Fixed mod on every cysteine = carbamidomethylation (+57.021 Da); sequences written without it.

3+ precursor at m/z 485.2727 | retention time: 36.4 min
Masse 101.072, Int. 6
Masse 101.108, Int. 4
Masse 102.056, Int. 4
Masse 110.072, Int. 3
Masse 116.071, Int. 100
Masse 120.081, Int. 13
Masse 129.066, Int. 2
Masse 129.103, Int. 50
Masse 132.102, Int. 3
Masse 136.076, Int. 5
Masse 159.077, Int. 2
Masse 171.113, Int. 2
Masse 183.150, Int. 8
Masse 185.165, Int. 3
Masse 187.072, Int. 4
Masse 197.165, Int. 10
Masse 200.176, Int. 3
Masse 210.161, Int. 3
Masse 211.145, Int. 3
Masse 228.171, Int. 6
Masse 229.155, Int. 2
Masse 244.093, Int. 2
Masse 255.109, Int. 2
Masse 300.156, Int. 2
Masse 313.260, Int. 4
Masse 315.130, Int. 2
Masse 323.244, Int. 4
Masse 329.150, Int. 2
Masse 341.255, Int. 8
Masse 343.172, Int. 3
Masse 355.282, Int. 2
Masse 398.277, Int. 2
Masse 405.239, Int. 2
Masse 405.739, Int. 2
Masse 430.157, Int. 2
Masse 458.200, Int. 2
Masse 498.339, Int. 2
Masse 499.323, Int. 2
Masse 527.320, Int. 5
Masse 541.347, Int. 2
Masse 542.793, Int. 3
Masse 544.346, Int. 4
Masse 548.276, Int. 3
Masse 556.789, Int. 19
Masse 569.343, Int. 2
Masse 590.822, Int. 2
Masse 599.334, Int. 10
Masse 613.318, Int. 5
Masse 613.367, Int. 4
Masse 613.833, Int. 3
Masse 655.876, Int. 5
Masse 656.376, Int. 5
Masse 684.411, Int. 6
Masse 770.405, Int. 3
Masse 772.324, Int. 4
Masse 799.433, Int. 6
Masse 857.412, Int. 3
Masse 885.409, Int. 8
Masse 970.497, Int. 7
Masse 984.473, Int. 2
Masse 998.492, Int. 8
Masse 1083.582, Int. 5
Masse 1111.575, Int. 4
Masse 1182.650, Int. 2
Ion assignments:
* 116.071 = y1
* 229.155 = y2
* 498.339 = y4
* 613.367 = y5
* 684.411 = y6
* 799.433 = y7
* 228.171 = b2
* 341.255 = b3
* 398.277 = b4
* 527.320 = b5
* 770.405 = b7
* 556.789 = b10++
* 210.161 = b2-H2O
* 211.145 = b2-NH3
* 323.244 = b3-H2O
* 548.276 = b10-NH3++
* 101.108 = a1
* 200.176 = a2
* 313.260 = a3
* 499.323 = a5
* 159.077 = internal-GE-CO
* 171.113 = internal-IG
* 187.072 = internal-GE
* 244.093 = internal-QD
* 300.156 = internal-IGE
* 315.130 = internal-GEQ
* 343.172 = internal-ADR
* 430.157 = internal-GEQD
* 458.200 = internal-DADR
* 101.072 = imm(Q)
* 102.056 = imm(E)
Top hit: KVIGEQDADRLLP (almost certain)
Theoretical neutral mass: 1452.7936 Da | Bonds covered: 11 of 12 | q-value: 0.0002 | Observed mass: 1452.796 Da

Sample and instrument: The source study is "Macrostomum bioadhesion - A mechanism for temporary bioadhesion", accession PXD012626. The material is from Macrostomum lignano. The sample: strain: DV1; material: tail tissue; extract: deglycosylated. For digestion, Lys-N was used. Spectra were recorded on Q Exactive using HCD fragmentation.